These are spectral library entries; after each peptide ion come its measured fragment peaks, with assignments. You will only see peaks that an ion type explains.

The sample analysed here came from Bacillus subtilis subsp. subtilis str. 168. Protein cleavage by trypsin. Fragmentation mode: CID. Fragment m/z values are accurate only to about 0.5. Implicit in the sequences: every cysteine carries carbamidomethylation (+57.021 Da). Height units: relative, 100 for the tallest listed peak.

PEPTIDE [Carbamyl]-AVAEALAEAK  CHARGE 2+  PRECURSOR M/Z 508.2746
186.06, 3 [a2]
214.06, 27 [b2]
218.15, 16 [y2]
285.15, 38 [b3]
329.18, 17 [y3-H2O]
347.22, 76 [y3]
401.76, 4 [y8++]
414.21, 27 [b4]
418.28, 91 [y4]
419.13, 3 [y4 M+1]
451.34, 17 [y9++]
485.18, 77 [b5]
499.14, 22 [p-H2O++]
531.34, 49 [y5]
598.28, 91 [b6]
602.40, 75 [y6]
669.36, 100 [b7]
713.37, 3 [y7-H2O]
731.47, 82 [y7]
798.53, 23 [b8]
802.60, 79 [y8]
869.56, 19 [b9]
901.55, 16 [y9]
Assignment confidence: very likely